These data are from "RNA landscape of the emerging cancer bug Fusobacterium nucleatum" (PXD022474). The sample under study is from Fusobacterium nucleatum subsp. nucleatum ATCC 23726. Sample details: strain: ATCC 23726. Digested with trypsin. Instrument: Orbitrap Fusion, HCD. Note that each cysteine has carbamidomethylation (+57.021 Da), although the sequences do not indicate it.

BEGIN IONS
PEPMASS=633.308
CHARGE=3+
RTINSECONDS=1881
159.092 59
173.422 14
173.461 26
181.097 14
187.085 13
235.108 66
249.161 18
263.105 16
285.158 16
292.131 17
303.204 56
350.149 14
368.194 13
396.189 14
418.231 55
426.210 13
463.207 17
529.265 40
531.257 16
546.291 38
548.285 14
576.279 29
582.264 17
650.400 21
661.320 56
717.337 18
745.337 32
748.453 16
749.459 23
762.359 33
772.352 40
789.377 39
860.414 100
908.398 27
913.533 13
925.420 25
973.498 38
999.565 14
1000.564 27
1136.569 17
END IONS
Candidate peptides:
* YQGNIWYLAQDENGVK, 99%
Calculated monoisotopic mass: 1896.9006 Da | Cleavages seen: 9 of 15 | Residues the ladder does not order: Y1-Q2, G3-I5, E12-N13, G14-K16
Fragment assignments: 159.09 imm(W), 285.16 int. GNI, 292.13 b(2)+, 303.20 y(3)+, 350.15 int. WY, 529.27 y(5)-NH3+, 546.29 y(5)+, 548.29 a(5)+, 576.28 b(5)+, 661.32 y(6)+, 745.34 b(6)-NH3+, 762.36 b(6)+, 772.35 y(7)-NH3+, 789.38 y(7)+, 860.41 y(8)+, 908.40 b(7)-NH3+, 925.42 b(7)+, 973.50 y(9)+, 1136.57 y(10)+